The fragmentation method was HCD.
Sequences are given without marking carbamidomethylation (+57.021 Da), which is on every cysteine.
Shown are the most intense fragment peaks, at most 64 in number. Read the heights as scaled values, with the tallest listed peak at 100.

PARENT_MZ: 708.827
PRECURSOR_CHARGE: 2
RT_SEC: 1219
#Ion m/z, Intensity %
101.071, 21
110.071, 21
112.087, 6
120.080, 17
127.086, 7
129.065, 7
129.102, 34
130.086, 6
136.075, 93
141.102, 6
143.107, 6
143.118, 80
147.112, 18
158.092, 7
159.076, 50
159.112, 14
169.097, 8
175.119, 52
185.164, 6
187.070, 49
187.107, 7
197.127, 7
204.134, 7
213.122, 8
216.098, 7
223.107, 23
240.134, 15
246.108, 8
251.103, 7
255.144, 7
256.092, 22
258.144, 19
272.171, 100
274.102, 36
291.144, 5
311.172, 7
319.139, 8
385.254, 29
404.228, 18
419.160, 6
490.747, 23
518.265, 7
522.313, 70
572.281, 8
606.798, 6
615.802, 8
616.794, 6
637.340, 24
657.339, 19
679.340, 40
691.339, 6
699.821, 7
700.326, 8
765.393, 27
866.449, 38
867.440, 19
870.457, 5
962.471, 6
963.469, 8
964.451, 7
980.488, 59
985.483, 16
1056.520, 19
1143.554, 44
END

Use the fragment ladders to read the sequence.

The precursor ion (m/z 708.827, charge 2+) has a neutral mass of 1415.639 Da.

Start at 19.018 (water plus a proton) and follow the y series from the C-terminus:
y1 175.119: +156.101 = R
y2 272.171: +97.052 = P
y3 385.254: +113.083 = L/I
y4 522.313: +137.059 = H
y5 637.340: +115.027 = D
y6 765.393: +128.053 = Q
y7 866.449: +101.056 = T
y8 980.488: +114.039 = N
y9 1143.554: +163.066 = Y
MH+ minus the last y ion: 273.09 = maybe S + W; order not shown

b series from the N-terminal end, starting value H+ (1.007):
b 187.070: +186.063 = maybe W, or A + D, or E + G; order not shown
b 274.102: +87.032 = S

Sequence with mass gaps: {186.063}SYNTQDHLPR. L = Leu or Ile.

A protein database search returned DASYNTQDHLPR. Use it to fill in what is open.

186.063 = DA (calculated 186.064)
Peptide mass: 1415.643 Da (calculated).

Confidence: firm, 99%
Matched peaks:
y1: 175.119
y2: 272.171
y3: 385.254
y4: 522.313
y5: 637.340
y6: 765.393
y7: 866.449
y8: 980.488
y8++: 490.747
y9: 1143.554
y9++: 572.281
y10++: 615.802
b2: 187.070
b3: 274.102
y1-NH3: 158.092
y2-NH3: 255.144
y8-H2O: 962.471
y8-NH3: 963.469
b3-H2O: 256.092
a2: 159.076
a3: 246.108
parent-H2O++: 699.821
internal-NT: 216.098
internal-SY-CO: 223.107
internal-SY: 251.103
immonium Q: 101.071
immonium H: 110.071
immonium R-NH3: 112.087
immonium Y: 136.075
parent-H2O++ iso1: 700.326